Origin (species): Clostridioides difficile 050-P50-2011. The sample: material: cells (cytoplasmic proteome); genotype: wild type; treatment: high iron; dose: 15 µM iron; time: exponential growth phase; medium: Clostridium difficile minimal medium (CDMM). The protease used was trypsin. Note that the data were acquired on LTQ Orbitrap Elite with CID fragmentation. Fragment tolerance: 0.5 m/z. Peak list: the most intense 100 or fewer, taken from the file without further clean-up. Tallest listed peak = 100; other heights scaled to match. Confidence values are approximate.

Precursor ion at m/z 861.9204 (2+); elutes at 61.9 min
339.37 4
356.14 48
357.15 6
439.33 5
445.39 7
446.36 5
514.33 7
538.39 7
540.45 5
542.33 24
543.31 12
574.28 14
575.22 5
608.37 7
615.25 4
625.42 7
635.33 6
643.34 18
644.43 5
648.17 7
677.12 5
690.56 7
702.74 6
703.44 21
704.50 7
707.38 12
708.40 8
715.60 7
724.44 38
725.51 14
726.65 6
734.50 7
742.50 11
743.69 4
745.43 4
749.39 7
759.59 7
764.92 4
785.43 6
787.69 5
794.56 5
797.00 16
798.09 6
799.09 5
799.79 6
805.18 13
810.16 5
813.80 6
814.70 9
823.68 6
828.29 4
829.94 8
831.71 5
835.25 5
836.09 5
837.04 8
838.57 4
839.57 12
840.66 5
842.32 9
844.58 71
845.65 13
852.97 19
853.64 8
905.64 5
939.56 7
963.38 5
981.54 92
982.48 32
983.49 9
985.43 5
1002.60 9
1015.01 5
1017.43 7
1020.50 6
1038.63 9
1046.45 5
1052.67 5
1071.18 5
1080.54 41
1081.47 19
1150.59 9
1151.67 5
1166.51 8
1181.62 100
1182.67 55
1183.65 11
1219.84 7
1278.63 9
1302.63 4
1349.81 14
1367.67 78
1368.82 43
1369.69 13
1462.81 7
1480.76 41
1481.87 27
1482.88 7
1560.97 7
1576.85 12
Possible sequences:
1) NQLWTVDYEEGLQK (firm)
Formula: C77H115N19O26 | Mass error: +0.1 ppm | Backbone bonds with an ion: 10 of 13
Peak annotations:
y4	445.39
y5	574.28
y6	703.44
y8	981.54
y9	1080.54
y10	1181.62
y11	1367.67
y12	1480.76
y13++	805.18
b3	356.14
b4	542.33
b5	643.34
b6	742.50
b8	1020.50
b10	1278.63
b13	1576.85
y8-H2O	963.38
y12-H2O	1462.81
b5-H2O	625.42
b6-H2O	724.44
a4	514.33
a5	615.25
precursor-H2O++	852.97
b3 isotope	357.15
y5 isotope	575.22
b5 isotope	644.43
y6 isotope	704.50
b6-H2O isotope	725.51
b6 isotope	743.69
y8 isotope	982.48
y9 isotope	1081.47
y10 isotope	1182.67
y11 isotope	1368.82
y12 isotope	1481.87